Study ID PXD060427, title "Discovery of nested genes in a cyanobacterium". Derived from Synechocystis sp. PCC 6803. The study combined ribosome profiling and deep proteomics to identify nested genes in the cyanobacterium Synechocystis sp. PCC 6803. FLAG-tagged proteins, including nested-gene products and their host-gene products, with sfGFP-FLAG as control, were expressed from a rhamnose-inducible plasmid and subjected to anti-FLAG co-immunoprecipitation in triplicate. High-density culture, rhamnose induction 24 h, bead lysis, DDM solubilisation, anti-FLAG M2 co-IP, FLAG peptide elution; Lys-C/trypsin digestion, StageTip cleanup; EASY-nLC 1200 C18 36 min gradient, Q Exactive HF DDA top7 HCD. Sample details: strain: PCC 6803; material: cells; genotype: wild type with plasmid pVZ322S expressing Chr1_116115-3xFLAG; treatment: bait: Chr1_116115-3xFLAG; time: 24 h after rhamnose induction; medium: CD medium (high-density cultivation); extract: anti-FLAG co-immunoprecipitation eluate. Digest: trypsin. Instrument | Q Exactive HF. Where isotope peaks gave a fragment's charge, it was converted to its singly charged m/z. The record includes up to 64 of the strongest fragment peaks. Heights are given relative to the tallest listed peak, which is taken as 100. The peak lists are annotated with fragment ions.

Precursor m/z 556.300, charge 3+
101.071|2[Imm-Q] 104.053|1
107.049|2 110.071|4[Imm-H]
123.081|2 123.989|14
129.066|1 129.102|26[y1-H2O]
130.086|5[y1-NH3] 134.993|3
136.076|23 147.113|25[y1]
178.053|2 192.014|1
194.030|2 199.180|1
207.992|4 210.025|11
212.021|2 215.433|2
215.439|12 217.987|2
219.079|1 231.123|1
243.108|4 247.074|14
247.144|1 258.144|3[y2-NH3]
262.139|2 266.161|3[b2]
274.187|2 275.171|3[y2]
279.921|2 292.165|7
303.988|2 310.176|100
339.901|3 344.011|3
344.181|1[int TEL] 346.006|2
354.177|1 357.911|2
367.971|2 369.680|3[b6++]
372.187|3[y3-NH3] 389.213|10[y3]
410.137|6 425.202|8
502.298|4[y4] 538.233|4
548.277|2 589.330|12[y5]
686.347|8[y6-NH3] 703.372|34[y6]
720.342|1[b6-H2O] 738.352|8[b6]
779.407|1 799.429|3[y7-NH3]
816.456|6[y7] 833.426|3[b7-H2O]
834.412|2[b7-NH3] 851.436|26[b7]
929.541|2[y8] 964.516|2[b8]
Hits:
- KHNQTELINSINQK (firm, 99%)
Calculated mass: 1665.8798 Da; Matched intensity: 43%; Bond coverage: 9 of 13; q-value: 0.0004; Source protein: Slr0376 protein (slr0376, Q55590); Order not shown by the fragments: K1-H2, N3-E6